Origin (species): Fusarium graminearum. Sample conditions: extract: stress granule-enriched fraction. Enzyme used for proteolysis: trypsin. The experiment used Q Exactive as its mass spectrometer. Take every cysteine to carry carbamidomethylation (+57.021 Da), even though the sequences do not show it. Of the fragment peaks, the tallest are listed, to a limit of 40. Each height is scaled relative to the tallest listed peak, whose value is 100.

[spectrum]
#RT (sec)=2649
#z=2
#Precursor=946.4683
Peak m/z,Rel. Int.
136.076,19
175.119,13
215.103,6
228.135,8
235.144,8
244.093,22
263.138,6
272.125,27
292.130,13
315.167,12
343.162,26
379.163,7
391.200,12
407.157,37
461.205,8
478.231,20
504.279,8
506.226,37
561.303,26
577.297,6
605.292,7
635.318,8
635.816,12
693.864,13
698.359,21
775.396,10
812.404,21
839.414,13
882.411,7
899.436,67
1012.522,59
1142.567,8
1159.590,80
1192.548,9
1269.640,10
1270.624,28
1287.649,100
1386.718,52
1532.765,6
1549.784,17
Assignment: VDGAYVQFLSNHGSLER (very high, 99%)
Theoretical neutral mass: 1890.9224 Da
Share of listed intensity explained: 96%
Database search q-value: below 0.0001
Organism: Gibberella zeae
Observed mass: 1890.922 Da
Residues whose order the peaks leave open: V1-D2, S14-E16
Fragment annotation: y1+ (175.119) | y4+ (504.279) | y5+ (561.303) | y6+ (698.359) | y7+ (812.404) | y8+ (899.436) | y9+ (1012.522) | y10+ (1159.590) | y11+ (1287.649) | y12+ (1386.718) | y12++ (693.864) | y13+ (1549.784) | y13++ (775.396) | b2+ (215.103) | b3+ (272.125) | b4+ (343.162) | b5+ (506.226) | b6+ (605.292) | y8-NH3+ (882.411) | y10-NH3+ (1142.567) | y11-H2O+ (1269.640) | y11-NH3+ (1270.624) | y11-H2O++ (635.318) | y11-NH3++ (635.816) | y13-NH3+ (1532.765) | a4+ (315.167) | a5+ (478.231) | a6+ (577.297) | int(VQ) (228.135) | int(YV-CO) (235.144) | int(DGA) (244.093) | int(YV) (263.138) | int(GAY) (292.130) | int(YVQ) (391.200) | int(DGAY) (407.157) | imm. Y (136.076)